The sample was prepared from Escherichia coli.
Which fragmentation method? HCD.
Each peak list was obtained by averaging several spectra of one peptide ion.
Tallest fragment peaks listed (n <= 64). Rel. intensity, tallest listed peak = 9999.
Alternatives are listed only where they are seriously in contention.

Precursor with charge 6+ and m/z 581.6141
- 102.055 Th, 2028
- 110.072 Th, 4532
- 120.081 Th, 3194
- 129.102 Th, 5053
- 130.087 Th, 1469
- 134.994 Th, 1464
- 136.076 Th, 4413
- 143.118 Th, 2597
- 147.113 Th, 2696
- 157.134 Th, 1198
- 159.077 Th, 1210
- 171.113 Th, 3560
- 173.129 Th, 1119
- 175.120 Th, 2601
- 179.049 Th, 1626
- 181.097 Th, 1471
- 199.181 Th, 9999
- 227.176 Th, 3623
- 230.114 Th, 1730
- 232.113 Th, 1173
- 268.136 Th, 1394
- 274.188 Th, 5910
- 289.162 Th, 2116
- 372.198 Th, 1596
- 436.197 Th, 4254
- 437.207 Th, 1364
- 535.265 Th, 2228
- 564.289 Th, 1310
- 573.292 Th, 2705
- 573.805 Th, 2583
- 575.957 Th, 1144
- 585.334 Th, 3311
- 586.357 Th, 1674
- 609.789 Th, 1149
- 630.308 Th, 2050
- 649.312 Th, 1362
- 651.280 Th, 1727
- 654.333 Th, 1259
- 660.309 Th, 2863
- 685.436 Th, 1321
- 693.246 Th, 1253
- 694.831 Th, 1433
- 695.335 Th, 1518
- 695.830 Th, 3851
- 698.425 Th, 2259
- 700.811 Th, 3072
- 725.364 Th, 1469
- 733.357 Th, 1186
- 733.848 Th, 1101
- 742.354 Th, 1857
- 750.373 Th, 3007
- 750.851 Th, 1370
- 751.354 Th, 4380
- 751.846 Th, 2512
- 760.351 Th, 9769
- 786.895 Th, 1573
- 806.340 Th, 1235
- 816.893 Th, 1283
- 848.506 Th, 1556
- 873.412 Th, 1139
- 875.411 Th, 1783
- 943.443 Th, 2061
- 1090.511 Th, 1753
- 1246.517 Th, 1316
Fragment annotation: imm(H) at 110.072; imm(Y) at 136.076; y3 at 436.197; b6 at 585.334; imm(F) at 120.081; y1 at 175.120; b7 at 698.425; y4 at 535.265; y2 at 289.162; b9-NH3 at 943.443; imm(E) at 102.055; y13++ at 742.354; y3-CH4SO at 372.198; y4++ at 268.136; y3 M+1 at 437.207; y5 at 649.312; y13-H2O++ at 733.357; y13-NH3++ at 733.848
Plausible peptides: {"KTNLAGLM(+15.99)DGYFHHEASIEGGQHLNVNVM(+15.99)NR": "probable"}
Elemental formula: C148H230N46O48S2 | Calculated mass: 3483.6412 Da | Matched intensity: 28% | Cleavages seen: 8 of 30